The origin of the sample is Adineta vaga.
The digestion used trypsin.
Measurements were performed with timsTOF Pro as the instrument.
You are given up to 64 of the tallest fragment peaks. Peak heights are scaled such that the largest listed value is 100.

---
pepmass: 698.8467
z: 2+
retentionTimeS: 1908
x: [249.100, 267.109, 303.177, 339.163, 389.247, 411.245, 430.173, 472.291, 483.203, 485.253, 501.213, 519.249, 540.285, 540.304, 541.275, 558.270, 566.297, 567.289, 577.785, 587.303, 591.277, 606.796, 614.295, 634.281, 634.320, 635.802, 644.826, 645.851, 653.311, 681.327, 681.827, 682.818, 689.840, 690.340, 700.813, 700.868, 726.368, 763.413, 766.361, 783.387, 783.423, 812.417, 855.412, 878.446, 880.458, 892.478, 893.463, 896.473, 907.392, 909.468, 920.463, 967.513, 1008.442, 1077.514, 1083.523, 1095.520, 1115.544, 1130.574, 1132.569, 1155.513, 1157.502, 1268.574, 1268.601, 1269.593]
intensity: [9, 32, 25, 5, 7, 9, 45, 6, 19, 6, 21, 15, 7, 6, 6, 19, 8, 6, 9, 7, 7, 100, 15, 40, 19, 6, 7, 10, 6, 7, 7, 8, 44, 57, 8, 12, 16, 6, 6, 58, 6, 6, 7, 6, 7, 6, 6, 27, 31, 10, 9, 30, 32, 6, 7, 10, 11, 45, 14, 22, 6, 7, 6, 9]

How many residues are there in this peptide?
The peptide has 11 residues.

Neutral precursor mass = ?
With 1.00728 as the proton mass, (m/z − 1.00728) × 2 = 1395.679 Da.

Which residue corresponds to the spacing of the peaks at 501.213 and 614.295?
Here the gap is 113.082, a match for leucine or isoleucine (L/I) with its residue mass of 113.084.

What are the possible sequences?
- EHYALGWEVHR (confidence 0.99)

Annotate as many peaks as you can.
* 249.100 = b2-H2O
* 267.109 = b2
* 411.245 = y3
* 430.173 = b3
* 483.203 = b4-H2O
* 485.253 = int HYAL
* 501.213 = b4
* 540.285 = y4
* 614.295 = b5
* 634.320 = y10^2+
* 653.311 = b6-H2O
* 689.840 = p-H2O^2+
* 690.340 = p-H2O^2+ 13C
* 726.368 = y5
* 766.361 = y6-NH3
* 783.387 = y6
* 896.473 = y7
* 967.513 = y8
* 1130.574 = y9

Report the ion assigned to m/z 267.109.
m/z 267.109 is due to b2, that is, the first 2 residues (EH), charge 1+.

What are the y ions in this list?
y3, y4, y5, y6, y7, y8, y9 and y10.